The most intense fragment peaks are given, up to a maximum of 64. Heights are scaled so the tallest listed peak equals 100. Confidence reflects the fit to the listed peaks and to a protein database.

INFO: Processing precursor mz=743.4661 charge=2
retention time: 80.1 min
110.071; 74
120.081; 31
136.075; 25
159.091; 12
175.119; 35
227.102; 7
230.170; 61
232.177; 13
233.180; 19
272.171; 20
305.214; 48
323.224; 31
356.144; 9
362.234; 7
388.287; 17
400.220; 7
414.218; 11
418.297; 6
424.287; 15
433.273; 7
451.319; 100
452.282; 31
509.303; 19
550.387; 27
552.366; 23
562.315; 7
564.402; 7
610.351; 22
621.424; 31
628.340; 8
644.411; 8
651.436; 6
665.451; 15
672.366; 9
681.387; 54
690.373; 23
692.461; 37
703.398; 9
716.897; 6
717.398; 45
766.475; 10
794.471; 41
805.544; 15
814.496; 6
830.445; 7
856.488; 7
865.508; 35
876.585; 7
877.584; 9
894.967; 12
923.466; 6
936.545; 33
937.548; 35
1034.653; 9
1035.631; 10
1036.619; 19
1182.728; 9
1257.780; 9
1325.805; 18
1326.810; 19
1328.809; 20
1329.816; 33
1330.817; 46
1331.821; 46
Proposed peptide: [+304.2071]-FGTAIAAVK[+304.2071] (0.99)
Modifications: a TMTpro tag on the N-terminus and a TMTpro tag on K9
Molecular formula: C57[13C]14H118N12[15N]4O17
Calculated mass: 1484.9212 Da
Precursor mass error: -2.4 ppm
Bond coverage: 8 of 8
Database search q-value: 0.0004
Taxon: Homo sapiens
Fragment matches: 120.081 imm F, 305.214 cleaved tag, 424.287 a1, 451.319 y1, 452.282 b1, 509.303 b2, 550.387 y2, 610.351 b3, 621.424 y3, 681.387 b4, 692.461 y4, 766.475 a5, 794.471 b5, 805.544 y5, 865.508 b6, 876.585 y6, 936.545 b7, 937.548 b7+i, 1034.653 y8

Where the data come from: Organism: Homo sapiens. The proteins had been digested by trypsin. Instrument and fragmentation method: Orbitrap Exploris 480, HCD.